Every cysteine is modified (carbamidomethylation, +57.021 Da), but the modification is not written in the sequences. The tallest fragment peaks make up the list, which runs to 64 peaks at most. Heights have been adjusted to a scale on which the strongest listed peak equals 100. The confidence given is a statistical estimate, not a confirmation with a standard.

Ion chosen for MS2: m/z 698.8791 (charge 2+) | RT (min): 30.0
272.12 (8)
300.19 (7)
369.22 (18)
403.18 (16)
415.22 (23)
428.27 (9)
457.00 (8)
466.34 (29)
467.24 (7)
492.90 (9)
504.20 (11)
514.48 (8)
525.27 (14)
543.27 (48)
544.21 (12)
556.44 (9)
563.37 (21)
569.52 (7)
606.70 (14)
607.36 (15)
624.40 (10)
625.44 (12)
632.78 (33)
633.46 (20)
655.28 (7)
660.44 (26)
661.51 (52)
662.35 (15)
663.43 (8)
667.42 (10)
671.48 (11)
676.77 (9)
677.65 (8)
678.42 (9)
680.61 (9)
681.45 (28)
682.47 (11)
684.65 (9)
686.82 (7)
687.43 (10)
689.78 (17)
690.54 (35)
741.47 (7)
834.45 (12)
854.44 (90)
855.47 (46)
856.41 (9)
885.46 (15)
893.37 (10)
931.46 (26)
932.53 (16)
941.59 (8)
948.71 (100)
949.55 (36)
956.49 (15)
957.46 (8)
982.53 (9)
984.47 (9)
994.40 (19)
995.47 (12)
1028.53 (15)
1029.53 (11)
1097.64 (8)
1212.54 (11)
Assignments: 369.22 is y_4 | 466.34 is y_5 +P | 563.37 is y_6 +P | 660.44 is y_7 +P | 854.44 is y_9 +PP | 982.53 is y_10 +K | 1212.54 is y_12 +DD | 300.19 is b_3 +ALD | 415.22 is b_4 +D | 543.27 is b_5 +K | 834.45 is b_8 +PPP | 931.46 is b_9 +P | 1028.53 is b_10 +P | 661.51 is b_13^2 +PPV | 525.27 is b_5-H2O | 689.78 is prec-H2O^2 | 467.24 is y_5+i | 544.21 is b_5+i | 855.47 is y_9+i | 932.53 is b_9+i | 1029.53 is b_10+i
Possible sequences:
1. ALDDKPPPPPPPVG: very high
Modified residues: none
Mass error: +2.7 ppm
Observed mass: 1395.744 Da
Cleavage: one end was not made by the enzyme
Order not shown by the fragments: A1-L2, P11-V13

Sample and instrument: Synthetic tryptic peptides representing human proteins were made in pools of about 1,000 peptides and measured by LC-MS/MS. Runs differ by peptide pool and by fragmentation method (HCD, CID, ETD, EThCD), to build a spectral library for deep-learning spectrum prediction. Experimental condition: run type: standard; material: synthetic tryptic peptide pool. Instrument: Orbitrap Fusion ETD (fragmentation by CID). Fragment m/z values are accurate only to about 0.5. Origin: chemical peptide synthesis.